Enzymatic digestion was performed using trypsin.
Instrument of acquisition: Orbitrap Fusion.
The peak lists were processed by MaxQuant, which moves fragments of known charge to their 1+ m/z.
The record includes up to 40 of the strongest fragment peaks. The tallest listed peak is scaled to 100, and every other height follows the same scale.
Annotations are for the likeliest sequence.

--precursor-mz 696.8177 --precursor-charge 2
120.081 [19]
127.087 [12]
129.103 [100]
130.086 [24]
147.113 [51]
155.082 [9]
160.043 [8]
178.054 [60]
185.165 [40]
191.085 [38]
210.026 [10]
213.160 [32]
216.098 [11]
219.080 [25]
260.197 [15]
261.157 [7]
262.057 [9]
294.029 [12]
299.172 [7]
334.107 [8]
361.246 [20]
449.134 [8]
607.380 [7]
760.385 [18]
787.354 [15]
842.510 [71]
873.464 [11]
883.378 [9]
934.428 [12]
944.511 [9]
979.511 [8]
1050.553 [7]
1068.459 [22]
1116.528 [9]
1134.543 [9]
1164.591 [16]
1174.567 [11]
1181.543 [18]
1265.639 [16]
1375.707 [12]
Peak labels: 147.113 [y1 +K], 760.385 [y6], 873.464 [y7 +L], 944.511 [y8 +A], 1174.567 [y10 +DD], 219.080 [b2 +M[Oxidation]A], 334.107 [b3 +D], 449.134 [b4 +D], 129.103 [y1-H2O], 130.086 [y1-NH3], 155.082 [b2-CH4SO], 191.085 [a2], 299.172 [internal ALN]
Proposed peptide: M[Oxidation]ADDALNEQLEK
Assignment confidence: 98%
Modifications: oxidation on M1
Monoisotopic mass: 1391.6239 Da
Error: -2.2 ppm
Intensity explained: 40%
Cleavages seen: 6 of 11
Stretches of unproven order: M1-A2, N7-E11